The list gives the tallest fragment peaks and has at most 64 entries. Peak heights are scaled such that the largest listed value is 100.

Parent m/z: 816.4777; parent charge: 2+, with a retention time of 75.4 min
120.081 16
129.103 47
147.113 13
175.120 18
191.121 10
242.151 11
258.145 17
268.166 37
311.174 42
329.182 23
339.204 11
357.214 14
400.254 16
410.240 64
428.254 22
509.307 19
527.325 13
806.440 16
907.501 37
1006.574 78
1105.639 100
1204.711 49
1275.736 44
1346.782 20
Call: VSVAAVVVTFNRLEK
Posterior probability: 99%
Alternative assignments: none close
Modified residues: none
Elemental formula: C74H126N20O21
Calculated mass: 1630.9406 Da
Precursor error: +0.1 ppm
Matched intensity: 90%
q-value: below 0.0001
Order taken from the database: V1-V3, F10-E14
Explained peaks: 120.081 = F immonium, 129.103 = y1-H2O+, 147.113 = y1+, 242.151 = internal-VAA, 258.145 = y2-H2O+, 268.166 = b3-H2O+, 329.182 = internal-SVAA, 339.204 = b4-H2O+, 357.214 = b4+, 400.254 = a5+, 410.240 = b5-H2O+, 428.254 = b5+, 509.307 = b6-H2O+, 527.325 = b6+, 806.440 = y6+, 907.501 = y7+, 1006.574 = y8+, 1105.639 = y9+, 1204.711 = y10+, 1275.736 = y11+, 1346.782 = y12+

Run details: Species sampled: Microbacterium sp. Recorded for this sample: strain: HG3. Protease for the digest: trypsin. Instrument: Q Exactive HF.